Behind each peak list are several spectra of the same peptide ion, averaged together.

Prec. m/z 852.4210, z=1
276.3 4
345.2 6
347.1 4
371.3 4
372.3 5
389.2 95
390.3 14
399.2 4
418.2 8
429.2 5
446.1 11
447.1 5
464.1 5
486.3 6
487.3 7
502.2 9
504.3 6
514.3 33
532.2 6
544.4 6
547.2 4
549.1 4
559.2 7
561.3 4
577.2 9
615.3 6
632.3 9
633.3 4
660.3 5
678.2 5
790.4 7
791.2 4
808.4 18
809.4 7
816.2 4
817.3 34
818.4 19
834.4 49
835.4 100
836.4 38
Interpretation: GYAGDITR - 99%
Mods: none
Elemental formula: C36H57N11O13
Share of listed intensity explained: 50%
Cleavages seen: 3 of 7
Protein: Xaa-Pro aminopeptidase (pepP, P15034)
Location: 268-275
Interpreted peaks: 389.2 = y3+; 632.3 = y6+; 577.2 = b6+; 446.1 = b5-H2O+; 834.4 = precursor-H2O+; 835.4 = precursor-NH3+; 390.3 = y3+ M+1; 633.3 = y6+ M+1

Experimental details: The sample comes from Escherichia coli. Tandem mass spectra were obtained by CID. Low-resolution MS/MS; allow 0.5 m/z on fragment masses.